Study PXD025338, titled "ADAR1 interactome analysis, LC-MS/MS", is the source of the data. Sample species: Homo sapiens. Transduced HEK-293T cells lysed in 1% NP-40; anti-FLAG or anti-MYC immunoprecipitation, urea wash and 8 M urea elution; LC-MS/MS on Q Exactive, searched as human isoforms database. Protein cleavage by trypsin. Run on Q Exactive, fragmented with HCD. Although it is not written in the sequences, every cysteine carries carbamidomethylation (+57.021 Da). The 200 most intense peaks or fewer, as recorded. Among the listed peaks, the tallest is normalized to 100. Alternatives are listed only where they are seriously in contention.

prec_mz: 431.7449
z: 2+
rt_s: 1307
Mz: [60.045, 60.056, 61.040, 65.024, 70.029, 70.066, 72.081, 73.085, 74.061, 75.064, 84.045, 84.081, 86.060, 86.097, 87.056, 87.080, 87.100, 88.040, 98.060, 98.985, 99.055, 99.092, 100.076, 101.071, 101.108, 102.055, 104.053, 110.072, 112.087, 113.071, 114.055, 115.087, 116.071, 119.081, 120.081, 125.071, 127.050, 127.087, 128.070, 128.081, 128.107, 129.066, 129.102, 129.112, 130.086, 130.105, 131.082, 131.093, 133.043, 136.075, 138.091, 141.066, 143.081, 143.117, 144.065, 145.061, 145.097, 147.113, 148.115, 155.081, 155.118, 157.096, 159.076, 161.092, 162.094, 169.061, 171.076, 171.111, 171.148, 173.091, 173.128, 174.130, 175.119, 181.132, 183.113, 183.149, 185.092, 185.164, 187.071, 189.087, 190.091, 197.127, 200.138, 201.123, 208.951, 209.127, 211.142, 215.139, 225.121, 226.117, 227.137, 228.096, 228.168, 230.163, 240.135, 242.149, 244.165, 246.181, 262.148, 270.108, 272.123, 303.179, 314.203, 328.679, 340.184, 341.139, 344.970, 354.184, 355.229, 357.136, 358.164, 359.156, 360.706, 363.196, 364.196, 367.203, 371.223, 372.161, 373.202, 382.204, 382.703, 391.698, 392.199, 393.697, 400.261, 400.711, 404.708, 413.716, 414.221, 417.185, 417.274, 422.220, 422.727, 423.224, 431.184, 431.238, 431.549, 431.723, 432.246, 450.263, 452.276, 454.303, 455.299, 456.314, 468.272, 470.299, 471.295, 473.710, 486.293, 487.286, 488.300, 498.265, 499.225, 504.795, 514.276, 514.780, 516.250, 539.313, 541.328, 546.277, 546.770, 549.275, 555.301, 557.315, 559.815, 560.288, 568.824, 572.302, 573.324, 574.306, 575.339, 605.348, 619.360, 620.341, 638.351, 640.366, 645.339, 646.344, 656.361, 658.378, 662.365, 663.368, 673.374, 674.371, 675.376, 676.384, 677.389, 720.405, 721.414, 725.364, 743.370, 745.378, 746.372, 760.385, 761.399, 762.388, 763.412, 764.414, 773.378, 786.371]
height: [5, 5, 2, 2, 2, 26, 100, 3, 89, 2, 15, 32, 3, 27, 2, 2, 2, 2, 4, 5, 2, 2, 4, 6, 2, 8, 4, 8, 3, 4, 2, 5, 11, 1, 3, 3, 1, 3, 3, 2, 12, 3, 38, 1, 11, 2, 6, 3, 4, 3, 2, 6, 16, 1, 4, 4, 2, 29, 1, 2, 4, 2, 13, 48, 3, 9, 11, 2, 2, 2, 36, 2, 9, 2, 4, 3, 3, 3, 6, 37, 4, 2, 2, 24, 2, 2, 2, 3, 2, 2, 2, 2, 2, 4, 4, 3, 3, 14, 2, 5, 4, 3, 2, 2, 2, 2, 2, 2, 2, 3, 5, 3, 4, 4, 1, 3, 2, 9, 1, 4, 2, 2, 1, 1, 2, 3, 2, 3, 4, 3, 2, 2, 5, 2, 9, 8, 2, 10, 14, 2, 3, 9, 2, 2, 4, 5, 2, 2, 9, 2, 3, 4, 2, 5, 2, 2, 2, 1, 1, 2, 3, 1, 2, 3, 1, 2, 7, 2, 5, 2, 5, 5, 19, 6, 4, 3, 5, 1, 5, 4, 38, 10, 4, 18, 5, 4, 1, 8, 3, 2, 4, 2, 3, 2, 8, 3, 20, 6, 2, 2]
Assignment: VTGGMK[+43.0058]VK
Assignment confidence: highly likely, 90%
PTMs: carbamylation on K6; Elemental formula: C36H67N11O11S; Theoretical neutral mass: 861.4742 Da; Precursor mass error: +1.2 ppm; Intensity explained: 38%; Cleavages seen: 5 of 7; Taxon: Homo sapiens; Neutral mass: 861.475 Da; Order taken from the database: G4-K6
Fragment annotation: 72.081: imm. V, 74.061: imm. T, 662.365: y6, 129.102: y1-H2O, 173.128: a2, 84.081: imm. K-NH3, 147.113: y1, 201.123: b2, 763.412: y7, 246.181: y2, 130.086: y1-NH3, 663.368: y6 isotope, 764.414: y7 isotope, 645.339: y6-NH3, 605.348: y5, 104.053: imm. M, 183.113: b2-H2O, 240.135: b3-H2O, 73.085: imm. V isotope, 303.179: y5++, 130.105: y1-H2O isotope, 101.108: imm. K, 174.130: a2 isotope, 75.064: imm. T isotope, 228.168: y2-H2O, 148.115: y1 isotope, 646.344: y6-NH3 isotope, 373.202: y7-H2O++